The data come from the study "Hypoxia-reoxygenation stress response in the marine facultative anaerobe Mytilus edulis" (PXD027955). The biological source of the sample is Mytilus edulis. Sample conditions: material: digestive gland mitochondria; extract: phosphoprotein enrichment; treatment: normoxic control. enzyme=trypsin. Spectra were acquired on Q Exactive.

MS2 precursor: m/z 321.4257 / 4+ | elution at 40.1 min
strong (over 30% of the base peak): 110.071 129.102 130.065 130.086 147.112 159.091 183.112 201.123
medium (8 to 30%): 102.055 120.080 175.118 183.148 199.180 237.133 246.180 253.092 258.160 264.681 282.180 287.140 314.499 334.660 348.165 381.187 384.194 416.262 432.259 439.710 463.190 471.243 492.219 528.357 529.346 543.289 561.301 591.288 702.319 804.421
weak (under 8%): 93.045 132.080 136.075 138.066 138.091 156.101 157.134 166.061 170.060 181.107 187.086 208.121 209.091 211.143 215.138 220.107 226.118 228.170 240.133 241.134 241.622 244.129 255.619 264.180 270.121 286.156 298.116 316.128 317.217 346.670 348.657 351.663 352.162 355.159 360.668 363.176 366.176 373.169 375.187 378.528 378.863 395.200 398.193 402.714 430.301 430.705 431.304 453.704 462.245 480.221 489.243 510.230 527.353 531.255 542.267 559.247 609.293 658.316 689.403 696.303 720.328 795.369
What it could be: {"LEVHDKEWVK": "99%"}
Monoisotopic mass: 1281.6717 Da
Bond coverage: 6 of 9
Protein: AFG3 (MEDL_41288, A0A8S3TA38)
Position in protein: 1434-1443
Observed mass: 1281.674 Da
Peak annotations: imm. H (110.071), y1-H2O (129.102), y1-NH3 (130.086), y1 (147.112), imm. W (159.091), y7 2+ (471.243), imm. E (102.055), y2 (246.180), EVH-H2O internal (348.165), y7 3+ (314.499), y3 (432.259), y4 (561.301), y4-H2O (543.289), HDK internal (381.187), y6 (804.421), y6 2+ (402.714), DKE internal (373.169), HDKE internal (510.230), a2 (215.138), EVH internal (366.176), VHD internal (352.162), DKE-H2O internal (355.159), y3-NH3 2+ (208.121), DKEW internal (559.247), b4 2+ (240.133), y2-H2O (228.170)